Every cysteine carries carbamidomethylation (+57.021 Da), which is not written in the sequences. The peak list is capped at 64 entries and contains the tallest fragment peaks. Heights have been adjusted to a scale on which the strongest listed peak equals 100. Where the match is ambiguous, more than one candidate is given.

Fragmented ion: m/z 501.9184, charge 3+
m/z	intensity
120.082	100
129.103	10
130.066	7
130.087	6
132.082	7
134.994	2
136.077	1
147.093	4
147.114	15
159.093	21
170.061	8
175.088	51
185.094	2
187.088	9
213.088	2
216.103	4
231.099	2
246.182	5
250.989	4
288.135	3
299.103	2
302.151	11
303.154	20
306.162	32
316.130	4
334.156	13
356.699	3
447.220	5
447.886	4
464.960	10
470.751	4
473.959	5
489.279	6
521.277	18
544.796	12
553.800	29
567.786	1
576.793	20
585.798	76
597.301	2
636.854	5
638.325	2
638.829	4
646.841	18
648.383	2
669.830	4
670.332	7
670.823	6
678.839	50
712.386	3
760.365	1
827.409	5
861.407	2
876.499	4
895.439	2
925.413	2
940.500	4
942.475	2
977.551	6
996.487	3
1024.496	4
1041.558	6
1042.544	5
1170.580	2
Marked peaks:
y1 +K 147.114
y2 +V 246.182
y5 +RYM(ox) 712.386
y5^2 356.699
y6 +D 827.409
y7 +L 940.500
y7^2 470.751
y8 +T 1041.558
y8^2 521.277
y9 +E 1170.580
y9^2 585.798
y10^2 +W 678.839
b2 +FW 334.156
y1-H2O 129.103
y1-NH3 130.087
y5-CH4SO 648.383
y7-CH4SO 876.499
y8-CH4SO 977.551
y8-CH4SO^2 489.279
y9-CH4SO^2 553.800
y9-H2O^2 576.793
y10-CH4SO^2 646.841
y10-H2O^2 669.830
y10-NH3^2 670.332
a2 306.162
internal-ET-H2O 213.088
internal-ET 231.099
internal-WE-CO 288.135
internal-WE 316.130
immonium F 120.082
immonium Y 136.077
immonium W 159.093
Best candidate: FWETLDRYM(ox)VK
Confidence: high, 99%
PTMs: oxidation on M9
Molecular formula: C70H102N16O19S
Mass error: +7.0 ppm
Explained intensity: 70%
Backbone bonds with an ion: 8 of 10
Taxon: Homo sapiens
Observed mass: 1502.733 Da
Order not fixed by the main ion series: R7-M9

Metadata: In terms of species, the sample is from Homo sapiens. Peptides were generated by digestion with trypsin. Fragmented using HCD.